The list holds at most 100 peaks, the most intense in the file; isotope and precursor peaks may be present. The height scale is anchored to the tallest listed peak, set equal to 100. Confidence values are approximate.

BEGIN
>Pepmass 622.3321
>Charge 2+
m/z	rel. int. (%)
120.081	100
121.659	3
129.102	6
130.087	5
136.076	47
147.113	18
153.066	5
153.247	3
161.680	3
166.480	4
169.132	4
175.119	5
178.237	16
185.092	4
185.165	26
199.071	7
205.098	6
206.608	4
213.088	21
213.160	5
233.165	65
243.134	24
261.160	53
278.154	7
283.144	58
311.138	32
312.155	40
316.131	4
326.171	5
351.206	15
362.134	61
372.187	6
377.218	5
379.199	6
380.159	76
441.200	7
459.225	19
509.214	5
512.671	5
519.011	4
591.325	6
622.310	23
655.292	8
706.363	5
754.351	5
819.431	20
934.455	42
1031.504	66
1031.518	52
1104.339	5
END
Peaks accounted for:
147.113 y1+
278.154 y2+
377.218 y3+
591.325 y5+
819.431 y7+
934.455 y8+
1031.504 y9+
213.160 b2+
129.102 y1-H2O+
130.087 y1-NH3+
459.225 y8-NH3++
185.165 a2+
312.155 internal VPD
326.171 internal PDL
441.200 internal PDLD
655.292 internal PDLDVD
Assignment: LVPDLDVDVMK [95%]
PTMs: none
Calculated monoisotopic mass: 1242.6530 Da
Error: -2.7 ppm
Bond coverage: 7 of 10
Precursor neutral mass: 1242.650 Da

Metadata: Species in the dataset: Spodoptera frugiperda and Trichoplusia ni. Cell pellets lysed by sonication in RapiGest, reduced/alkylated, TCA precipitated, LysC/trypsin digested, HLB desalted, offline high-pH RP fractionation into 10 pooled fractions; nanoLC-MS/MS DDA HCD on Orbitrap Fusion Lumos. Cleaved with trypsin. These are deconvoluted peaks, so an ion of higher charge, the precursor included, can appear at its 1+ m/z.